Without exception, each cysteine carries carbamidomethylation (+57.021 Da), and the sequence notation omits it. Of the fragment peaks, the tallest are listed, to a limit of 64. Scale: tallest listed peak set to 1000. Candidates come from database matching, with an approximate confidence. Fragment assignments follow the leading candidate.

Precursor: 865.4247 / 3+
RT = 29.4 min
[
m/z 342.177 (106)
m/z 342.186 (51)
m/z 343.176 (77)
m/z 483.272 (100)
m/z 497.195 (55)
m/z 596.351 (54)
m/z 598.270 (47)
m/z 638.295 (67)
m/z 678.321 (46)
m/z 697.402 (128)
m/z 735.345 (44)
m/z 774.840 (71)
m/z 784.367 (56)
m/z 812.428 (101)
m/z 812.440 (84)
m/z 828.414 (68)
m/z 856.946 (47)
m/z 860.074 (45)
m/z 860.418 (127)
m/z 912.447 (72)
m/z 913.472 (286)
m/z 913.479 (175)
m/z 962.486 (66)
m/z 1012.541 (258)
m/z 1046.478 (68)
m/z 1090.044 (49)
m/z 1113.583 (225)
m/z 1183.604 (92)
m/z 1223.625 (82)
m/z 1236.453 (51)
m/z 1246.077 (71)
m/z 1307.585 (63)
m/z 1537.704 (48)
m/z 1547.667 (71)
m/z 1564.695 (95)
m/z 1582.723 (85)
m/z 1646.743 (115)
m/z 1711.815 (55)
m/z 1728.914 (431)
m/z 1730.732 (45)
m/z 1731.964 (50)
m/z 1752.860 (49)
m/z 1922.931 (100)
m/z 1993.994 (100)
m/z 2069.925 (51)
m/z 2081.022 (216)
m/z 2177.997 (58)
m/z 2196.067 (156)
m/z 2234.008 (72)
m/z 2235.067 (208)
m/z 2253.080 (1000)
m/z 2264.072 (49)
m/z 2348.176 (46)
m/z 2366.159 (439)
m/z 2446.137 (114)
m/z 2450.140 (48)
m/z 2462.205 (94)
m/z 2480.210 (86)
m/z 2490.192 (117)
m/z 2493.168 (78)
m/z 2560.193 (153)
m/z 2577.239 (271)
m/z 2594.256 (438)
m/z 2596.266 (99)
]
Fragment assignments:
| m/z | ion |
|---|---|
| 342.18 | b3 |
| 483.27 | y4 |
| 497.20 | b5-NH3 |
| 596.35 | y5 |
| 598.27 | b12++ |
| 697.40 | y6 |
| 812.43 | y7 |
| 912.45 | y17++ |
| 913.47 | y8 |
| 1012.54 | y9 |
| 1113.58 | y10 |
| 1223.63 | y11-H2O |
| 1564.70 | b16-H2O |
| 1582.72 | b16 |
| 1752.86 | y16 |
| 1922.93 | y18 |
| 1993.99 | y19 |
| 2081.02 | y20 |
| 2196.07 | y21 |
| 2235.07 | y22-H2O |
| 2253.08 | y22 |
| 2348.18 | y23-H2O |
| 2366.16 | y23 |
| 2462.21 | y24-H2O |
| 2480.21 | y24 |
| 2594.26 | parent |
Best hit: NNLGDSAVAHSESAQTVTDTIHAQK
Reliability: secure
PTMs: none | Precursor mass error: +5.9 ppm | Share of listed intensity explained: 58% | Bond coverage: 17 of 24 | From protein: Lipoprotein (D1632_08010, A0A3M7LDK5) | Species: Chryseobacterium nematophagum | Precursor neutral mass: 2593.252 Da | Residues whose order the peaks leave open: H10-E12, S13-Q15, H22-K25

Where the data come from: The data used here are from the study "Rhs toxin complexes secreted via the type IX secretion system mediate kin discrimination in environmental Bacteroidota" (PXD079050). Origin (species): Chryseobacterium nematophagum. Experimental condition: material: culture supernatant (secreted proteins); time: overnight culture; extract: TCA precipitation. Cleavage enzyme: trypsin. What were the spectra measured on? timsTOF HT.